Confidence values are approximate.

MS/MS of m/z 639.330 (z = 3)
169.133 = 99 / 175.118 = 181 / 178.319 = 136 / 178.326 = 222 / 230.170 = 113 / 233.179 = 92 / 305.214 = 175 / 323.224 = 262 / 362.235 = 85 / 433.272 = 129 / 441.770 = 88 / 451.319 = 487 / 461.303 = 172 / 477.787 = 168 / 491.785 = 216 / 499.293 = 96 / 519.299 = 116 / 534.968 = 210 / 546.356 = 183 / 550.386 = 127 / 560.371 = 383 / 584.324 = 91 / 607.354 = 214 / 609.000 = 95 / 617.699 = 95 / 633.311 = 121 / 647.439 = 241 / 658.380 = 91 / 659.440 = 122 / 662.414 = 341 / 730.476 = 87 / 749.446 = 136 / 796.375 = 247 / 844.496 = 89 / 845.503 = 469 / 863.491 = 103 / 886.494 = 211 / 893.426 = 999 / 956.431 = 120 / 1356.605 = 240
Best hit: [TMTpro]-GVVPDNHPYC[Carbamidomethyl]VGAAR
Certainty: 99%
Other possibilities: none found
Modified residues: a TMTpro tag on the N-terminus and carbamidomethylation on C10 | Elemental formula: C77[13C]7H131N23[15N]2O24S | Theoretical neutral mass: 1914.9695 Da | Explained intensity: 36% | Bond coverage: 8 of 14 | Source protein: 2-hydroxyacyl-CoA lyase 1 (HACL1, Q9UJ83) | Location: 252-266 | Neutral mass: 1914.968 Da | Order taken from the database: P4-N6, C10-A14
Assigned peaks:
169.133 = 99 [unassigned] / 175.118 = 181 [y1] / 178.319 = 136 [unassigned] / 178.326 = 222 [unassigned] / 230.170 = 113 [unassigned] / 233.179 = 92 [unassigned] / 305.214 = 175 [whole tag] / 323.224 = 262 [unassigned] / 362.235 = 85 [b1] / 433.272 = 129 [unassigned] / 441.770 = 88 [unassigned] / 451.319 = 487 [unassigned] / 461.303 = 172 [b2] / 477.787 = 168 [unassigned] / 491.785 = 216 [unassigned] / 499.293 = 96 [unassigned] / 519.299 = 116 [unassigned] / 534.968 = 210 [unassigned] / 546.356 = 183 [unassigned] / 550.386 = 127 [unassigned] / 560.371 = 383 [b3] / 584.324 = 91 [unassigned] / 607.354 = 214 [unassigned] / 609.000 = 95 [unassigned] / 617.699 = 95 [unassigned] / 633.311 = 121 [y6] / 647.439 = 241 [unassigned] / 658.380 = 91 [unassigned] / 659.440 = 122 [unassigned] / 662.414 = 341 [unassigned] / 730.476 = 87 [unassigned] / 749.446 = 136 [unassigned] / 796.375 = 247 [y7] / 844.496 = 89 [unassigned] / 845.503 = 469 [unassigned] / 863.491 = 103 [unassigned] / 886.494 = 211 [b6] / 893.426 = 999 [y8] / 956.431 = 120 [unassigned] / 1356.605 = 240 [y12]

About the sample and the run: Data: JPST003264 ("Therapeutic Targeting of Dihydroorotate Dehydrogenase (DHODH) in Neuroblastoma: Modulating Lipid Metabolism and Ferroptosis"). The sample was obtained from Homo sapiens. The study tests whether the multi-kinase inhibitor Regorafenib acts through DHODH inhibition in neuroblastoma. Proteomes of SK-N-BE(2)C cells treated with Regorafenib or DMSO were compared with DHODH shRNA knockdown and LacZ control cells, three biological replicates each. All samples were multiplexed in one TMTpro 18-plex set and fractionated. Recorded for this sample: strain: SK-N-BE(2)C; material: cells; medium: DMEM with 10% fetal bovine serum; mixed conditions: Regorafenib vs DMSO vehicle, DHODH shRNA knockdown vs LacZ control; fraction: fraction 7. The proteins underwent trypsin digestion. MS2 spectra: HCD, acquired on Orbitrap Fusion Lumos.